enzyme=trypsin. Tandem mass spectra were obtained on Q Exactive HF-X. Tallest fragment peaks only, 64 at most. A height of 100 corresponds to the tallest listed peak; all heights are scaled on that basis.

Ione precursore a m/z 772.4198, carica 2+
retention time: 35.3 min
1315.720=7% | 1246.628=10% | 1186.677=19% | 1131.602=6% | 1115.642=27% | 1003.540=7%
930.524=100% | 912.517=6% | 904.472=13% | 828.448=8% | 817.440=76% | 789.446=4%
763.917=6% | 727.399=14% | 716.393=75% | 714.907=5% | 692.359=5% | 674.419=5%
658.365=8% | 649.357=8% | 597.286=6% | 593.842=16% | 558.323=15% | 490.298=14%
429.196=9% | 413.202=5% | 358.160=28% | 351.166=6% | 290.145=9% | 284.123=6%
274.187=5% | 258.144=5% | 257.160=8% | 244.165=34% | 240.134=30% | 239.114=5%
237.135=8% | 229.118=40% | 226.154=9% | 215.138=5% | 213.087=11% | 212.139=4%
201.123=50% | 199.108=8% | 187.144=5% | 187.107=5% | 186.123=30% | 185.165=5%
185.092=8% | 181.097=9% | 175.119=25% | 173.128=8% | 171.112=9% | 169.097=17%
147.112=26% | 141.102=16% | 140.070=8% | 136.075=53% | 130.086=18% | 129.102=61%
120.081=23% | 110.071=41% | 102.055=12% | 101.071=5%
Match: DLEAK(cam)LTPETLTR
Certainty: 0.90
Modified residues: carbamidomethylation on K5; Monoisotopic mass: 1542.8253 Da; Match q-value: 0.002; Stretches of unproven order: P8-E9, T10-T12
Fragment annotation:
- 102.055: imm E
- 171.112: int(TP-28)
- 175.119: y(1)
- 181.097: int(TP-18)
- 187.144: int(LT-28)
- 199.108: int(TP)
- 201.123: a(2)
- 215.138: int(LT)
- 229.118: b(2)
- 257.160: int(AK(cam))
- 358.160: b(3)
- 429.196: b(4)
- 490.298: y(4)
- 558.323: y(9)^2
- 593.842: y(10)^2
- 597.286: b(5)-17
- 649.357: y(11)-18^2
- 658.365: y(11)^2
- 714.907: y(12)^2
- 716.393: y(6)
- 727.399: b(6)
- 817.440: y(7)
- 828.448: b(7)
- 912.517: y(8)-18
- 930.524: y(8)
- 1115.642: y(9)
- 1186.677: y(10)
- 1315.720: y(11)